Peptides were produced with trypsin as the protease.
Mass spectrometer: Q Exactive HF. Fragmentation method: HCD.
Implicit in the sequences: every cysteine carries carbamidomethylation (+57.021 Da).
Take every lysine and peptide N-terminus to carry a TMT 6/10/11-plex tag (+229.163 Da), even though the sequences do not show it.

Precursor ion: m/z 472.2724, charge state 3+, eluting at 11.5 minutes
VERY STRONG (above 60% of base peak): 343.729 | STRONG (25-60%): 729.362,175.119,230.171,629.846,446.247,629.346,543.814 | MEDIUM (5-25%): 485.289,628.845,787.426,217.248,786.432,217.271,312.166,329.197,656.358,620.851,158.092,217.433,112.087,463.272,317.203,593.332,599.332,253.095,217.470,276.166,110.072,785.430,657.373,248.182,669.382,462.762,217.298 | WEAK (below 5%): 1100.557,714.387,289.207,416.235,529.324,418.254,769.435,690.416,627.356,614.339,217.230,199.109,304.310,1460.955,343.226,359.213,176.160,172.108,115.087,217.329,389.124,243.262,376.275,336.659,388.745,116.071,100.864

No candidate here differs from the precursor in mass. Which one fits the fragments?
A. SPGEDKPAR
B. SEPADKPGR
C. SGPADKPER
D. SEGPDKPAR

Option: B; peptide: SEPADKPGR. The counts of b and y ions that match are 4 for A, 10 for B, 3 for C and 6 for D.

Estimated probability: 90%
Peaks accounted for: Imm-R-NH3 = 112.087 | y(1)-NH3 = 158.092 | y(1) = 175.119 | cleaved tag = 230.171 | a(1) = 289.207 | y(3)-NH3 = 312.166 | b(1) = 317.203 | y(3) = 329.197 | y(4)(2+) = 343.729 | a(2) = 418.254 | b(2) = 446.247 | y(7)(2+) = 485.289 | b(6)(2+) = 543.814 | b(4) = 614.339 | b(8)(2+) = 620.851 | b(5) = 729.362